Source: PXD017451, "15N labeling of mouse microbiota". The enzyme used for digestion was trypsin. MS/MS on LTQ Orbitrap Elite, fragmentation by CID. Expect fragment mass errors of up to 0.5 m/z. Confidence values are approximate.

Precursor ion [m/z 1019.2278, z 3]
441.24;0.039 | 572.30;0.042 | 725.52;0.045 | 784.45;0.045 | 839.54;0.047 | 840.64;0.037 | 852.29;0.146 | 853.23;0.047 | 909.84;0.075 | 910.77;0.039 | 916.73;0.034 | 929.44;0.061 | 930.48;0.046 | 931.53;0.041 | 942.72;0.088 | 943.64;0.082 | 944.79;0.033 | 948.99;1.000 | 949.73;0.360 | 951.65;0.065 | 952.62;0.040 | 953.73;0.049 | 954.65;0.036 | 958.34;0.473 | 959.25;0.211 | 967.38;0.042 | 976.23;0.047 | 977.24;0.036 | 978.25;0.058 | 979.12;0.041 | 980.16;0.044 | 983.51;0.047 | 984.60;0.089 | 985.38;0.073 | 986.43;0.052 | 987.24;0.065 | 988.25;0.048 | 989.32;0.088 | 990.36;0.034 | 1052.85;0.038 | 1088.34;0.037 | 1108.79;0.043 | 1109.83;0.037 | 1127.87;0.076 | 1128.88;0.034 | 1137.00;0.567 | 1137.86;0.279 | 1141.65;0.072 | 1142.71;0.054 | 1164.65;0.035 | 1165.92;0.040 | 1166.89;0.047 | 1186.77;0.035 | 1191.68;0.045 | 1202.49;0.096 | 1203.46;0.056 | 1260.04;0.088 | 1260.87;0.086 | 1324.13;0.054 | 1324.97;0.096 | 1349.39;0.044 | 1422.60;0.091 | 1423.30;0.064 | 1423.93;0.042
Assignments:
725.52: y7
784.45: b7
839.54: y8
852.29: y16^2
942.72: y26-H2O^3
948.99: y26^3 or y18-H2O^2
958.34: y18^2
1088.34: y20^2
1137.00: y21^2
1141.65: b10
1142.71: b10 iso1
1164.65: y11
1202.49: y22^2
1260.04: y23^2
1349.39: b25^2
1422.60: y26^2
Shortlist:
  VLPVEDMPFLPN[Deamidated]GRPLDIVLNPLGVPSR	95%
Mods: deamidation on N12
Molecular formula: C140H227N35O39S
Cleavages seen: 11 of 27
Observed mass: 3054.662 Da